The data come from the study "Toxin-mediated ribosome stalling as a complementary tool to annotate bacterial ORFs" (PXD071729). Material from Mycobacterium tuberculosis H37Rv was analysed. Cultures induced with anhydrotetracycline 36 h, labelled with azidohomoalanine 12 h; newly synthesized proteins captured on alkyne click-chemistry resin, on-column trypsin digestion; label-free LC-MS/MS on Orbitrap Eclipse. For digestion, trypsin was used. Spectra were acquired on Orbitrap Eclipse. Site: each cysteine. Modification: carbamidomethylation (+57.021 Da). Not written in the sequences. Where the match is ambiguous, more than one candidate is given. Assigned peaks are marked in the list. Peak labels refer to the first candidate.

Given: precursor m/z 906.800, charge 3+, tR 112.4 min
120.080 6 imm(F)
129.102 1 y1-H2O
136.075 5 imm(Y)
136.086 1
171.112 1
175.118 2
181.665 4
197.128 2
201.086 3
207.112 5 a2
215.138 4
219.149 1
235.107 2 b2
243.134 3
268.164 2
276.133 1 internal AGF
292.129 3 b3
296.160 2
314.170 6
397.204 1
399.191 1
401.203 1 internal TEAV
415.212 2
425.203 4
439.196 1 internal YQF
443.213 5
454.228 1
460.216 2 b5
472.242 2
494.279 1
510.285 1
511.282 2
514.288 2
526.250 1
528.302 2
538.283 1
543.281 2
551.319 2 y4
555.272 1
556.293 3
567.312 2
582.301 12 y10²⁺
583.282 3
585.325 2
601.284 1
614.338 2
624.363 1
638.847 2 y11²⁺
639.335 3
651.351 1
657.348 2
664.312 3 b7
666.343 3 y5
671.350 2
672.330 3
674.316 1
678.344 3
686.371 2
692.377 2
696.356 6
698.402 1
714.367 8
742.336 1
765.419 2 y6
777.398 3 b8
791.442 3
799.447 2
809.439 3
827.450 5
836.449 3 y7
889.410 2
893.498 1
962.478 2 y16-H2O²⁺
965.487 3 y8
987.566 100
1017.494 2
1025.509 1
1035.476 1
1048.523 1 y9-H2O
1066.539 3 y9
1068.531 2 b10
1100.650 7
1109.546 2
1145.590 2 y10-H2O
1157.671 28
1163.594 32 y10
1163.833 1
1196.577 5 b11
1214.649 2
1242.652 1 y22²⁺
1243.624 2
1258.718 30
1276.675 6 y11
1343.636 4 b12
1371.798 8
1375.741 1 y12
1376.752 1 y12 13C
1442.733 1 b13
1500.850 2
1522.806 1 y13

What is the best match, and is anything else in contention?
AYGPAGFLQYQFVIPTEAVDEFKK (secure, 99%)
Apparently also in the isolation window: ELAELTGIPVVTTLMAR [z=2] - y1 = 175.118, b2 = 243.134, b3 = 314.170, b4 = 443.213, b5 = 556.293, b6 = 657.348, y6 = 692.377, b7 = 714.367, y7 = 791.442, b8 = 827.450, y9 = 987.566, y10 = 1100.650, y11 = 1157.671, y12 = 1258.718, y13 = 1371.798, y14 = 1500.850